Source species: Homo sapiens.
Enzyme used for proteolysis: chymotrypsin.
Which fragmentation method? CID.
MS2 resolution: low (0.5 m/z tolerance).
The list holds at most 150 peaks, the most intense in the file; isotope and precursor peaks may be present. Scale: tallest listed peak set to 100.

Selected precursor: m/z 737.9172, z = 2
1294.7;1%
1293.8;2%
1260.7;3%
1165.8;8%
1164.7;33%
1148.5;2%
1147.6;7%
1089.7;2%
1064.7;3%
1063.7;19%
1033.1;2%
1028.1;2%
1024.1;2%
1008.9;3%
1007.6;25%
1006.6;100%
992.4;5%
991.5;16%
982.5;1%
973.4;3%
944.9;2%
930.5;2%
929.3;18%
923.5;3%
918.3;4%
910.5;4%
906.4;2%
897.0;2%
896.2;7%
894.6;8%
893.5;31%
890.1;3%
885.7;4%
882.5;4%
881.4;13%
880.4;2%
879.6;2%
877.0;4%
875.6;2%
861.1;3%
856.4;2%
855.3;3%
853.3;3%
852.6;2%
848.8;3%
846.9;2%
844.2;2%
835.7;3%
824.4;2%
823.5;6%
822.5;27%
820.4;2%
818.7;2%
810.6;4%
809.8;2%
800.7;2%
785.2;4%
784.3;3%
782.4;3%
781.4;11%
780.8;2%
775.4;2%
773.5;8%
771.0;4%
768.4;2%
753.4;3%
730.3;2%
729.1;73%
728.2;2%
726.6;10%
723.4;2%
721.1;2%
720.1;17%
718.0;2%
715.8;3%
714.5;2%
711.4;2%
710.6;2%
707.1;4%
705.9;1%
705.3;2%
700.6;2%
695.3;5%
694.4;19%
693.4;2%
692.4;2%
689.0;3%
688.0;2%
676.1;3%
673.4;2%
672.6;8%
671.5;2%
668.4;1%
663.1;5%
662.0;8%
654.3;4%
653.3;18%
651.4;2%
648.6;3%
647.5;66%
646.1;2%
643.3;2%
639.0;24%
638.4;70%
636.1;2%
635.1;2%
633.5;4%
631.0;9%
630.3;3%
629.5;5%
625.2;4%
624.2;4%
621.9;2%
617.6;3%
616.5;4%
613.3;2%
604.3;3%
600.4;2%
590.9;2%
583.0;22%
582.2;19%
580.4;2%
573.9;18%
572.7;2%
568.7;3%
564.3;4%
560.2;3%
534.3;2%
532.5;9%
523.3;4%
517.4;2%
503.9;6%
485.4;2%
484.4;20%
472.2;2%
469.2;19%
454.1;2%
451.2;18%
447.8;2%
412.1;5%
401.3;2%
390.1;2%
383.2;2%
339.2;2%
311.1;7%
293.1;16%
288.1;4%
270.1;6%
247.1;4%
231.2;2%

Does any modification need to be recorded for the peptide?
Nope.

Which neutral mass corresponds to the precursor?
A neutral mass of 1473.820 Da follows from (m/z − 1.00728) × 2.

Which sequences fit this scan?
TLLRPIQALGTEY, 99%

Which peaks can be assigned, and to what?
y2+ +EY	311.1
y3+ +T	412.1
y4+ +G	469.2
y5+ +L	582.2
y6+ +A	653.3
y7+ +Q	781.4
y9+ +PI	991.5
y11+ +LR	1260.7
y11++	631.0
b4+	484.4
b6+ +PI	694.4
b7+ +Q	822.5
b8+ +A	893.5
b9+ +L	1006.6
b10+ +G	1063.7
b10++	532.5
b11+ +T	1164.7
b11++	583.0
b12+ +E	1293.8
b12++	647.5
y2-H2O+	293.1
y4-H2O+	451.2
y9-H2O+	973.4
b8-H2O+	875.6
b12-H2O++	638.4
parent-H2O++	729.1
b4+ isotope	485.4
y6+ isotope	654.3
b6+ isotope	695.3
y7+ isotope	782.4
b7+ isotope	823.5
y9+ isotope	992.4
b9+ isotope	1007.6
b10+ isotope	1064.7
b11+ isotope	1165.8
b12+ isotope	1294.7

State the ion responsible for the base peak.
At m/z 1006.6: b9+, corresponding to the first 9 residues (TLLRPIQAL), charge 1+.